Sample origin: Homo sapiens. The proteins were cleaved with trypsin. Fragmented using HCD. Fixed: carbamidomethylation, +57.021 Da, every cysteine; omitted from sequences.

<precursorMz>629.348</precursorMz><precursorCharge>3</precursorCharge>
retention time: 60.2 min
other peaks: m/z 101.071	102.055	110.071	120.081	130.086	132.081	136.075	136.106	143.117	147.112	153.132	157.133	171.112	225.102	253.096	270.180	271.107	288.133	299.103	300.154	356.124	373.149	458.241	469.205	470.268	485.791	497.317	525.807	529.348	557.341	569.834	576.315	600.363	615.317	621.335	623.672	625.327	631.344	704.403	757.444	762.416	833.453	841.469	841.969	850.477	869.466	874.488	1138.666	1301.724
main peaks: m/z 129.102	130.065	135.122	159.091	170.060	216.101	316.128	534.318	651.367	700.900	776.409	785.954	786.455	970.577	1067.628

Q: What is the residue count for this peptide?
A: 16 residues in total.

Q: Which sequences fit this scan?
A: WEGLVYAPPGKEKQRK (confidence 99%)

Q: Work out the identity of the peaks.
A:
imm Q 101.071
imm E 102.055
y_1-H2O 129.102
y_1-NH3 130.086
imm Y 136.075
GL-CO internal 143.117
y_1 147.112
imm W 159.091
GL internal 171.112
GLV internal 270.180
a_2 288.133
EGL internal 300.154
b_2 316.128
b_3 373.149
y_8++ 485.791
y_9-NH3++ 525.807
y_9++ 534.318
y_10++ 569.834
parent-NH3+++ 623.672
y_11++ 651.367
y_12++ 700.900
y_13++ 757.444
y_14++ 785.954
y_14++ M+1 786.455
y_15-H2O++ 841.469
y_15-NH3++ 841.969
y_15++ 850.477
y_8 970.577
y_9 1067.628
y_10 1138.666
y_11 1301.724